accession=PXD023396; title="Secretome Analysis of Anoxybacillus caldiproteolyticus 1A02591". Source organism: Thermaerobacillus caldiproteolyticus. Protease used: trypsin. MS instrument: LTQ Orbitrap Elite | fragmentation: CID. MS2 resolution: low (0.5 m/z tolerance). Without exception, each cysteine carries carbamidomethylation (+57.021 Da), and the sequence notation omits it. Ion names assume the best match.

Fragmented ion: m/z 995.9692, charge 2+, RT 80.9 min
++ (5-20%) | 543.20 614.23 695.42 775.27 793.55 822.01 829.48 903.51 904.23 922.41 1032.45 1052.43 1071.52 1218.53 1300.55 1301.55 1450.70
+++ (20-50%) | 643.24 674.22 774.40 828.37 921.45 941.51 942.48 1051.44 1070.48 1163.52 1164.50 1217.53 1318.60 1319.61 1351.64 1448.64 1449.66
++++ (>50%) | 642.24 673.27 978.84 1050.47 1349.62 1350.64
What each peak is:
  673.27 y6
  774.40 y7
  921.45 y8
  1050.47 y9
  1163.52 y10
  1349.62 y11
  1448.64 y12
  793.55 y13(2+)
  822.01 y14(2+)
  903.51 y15(2+)
  543.20 b5
  642.24 b6
  828.37 b7
  941.51 b8
  1070.48 b9
  1217.53 b10
  1318.60 b11
  1032.45 y9-18
  1300.55 b11-18
  1301.55 b11-17
  614.23 a6
  643.24 b6+i
  674.22 y6+i
  775.27 y7+i
  829.48 b7+i
  922.41 y8+i
  942.48 b8+i
  1051.44 y9+i
  1071.52 b9+i
  1164.50 y10+i
  1218.53 b10+i
  1319.61 b11+i
  1350.64 y11+i
  1449.66 y12+i
Leading candidate: GQYGHVWIEFTPNEEGK (prob. 0.99)
PTMs: none | Theoretical neutral mass: 1989.9221 Da | Precursor error: +0.9 ppm | Explained intensity: 89% | Bonds covered: 10 of 16 | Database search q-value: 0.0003 | From protein: Elongation factor G (fusA, A0A7V9ZAA2) | Protein positions: 503-519 | Protein's organism: Thermaerobacillus caldiproteolyticus | Neutral mass: 1989.924 Da | Order not shown by the fragments: G1-Q2, P12-K17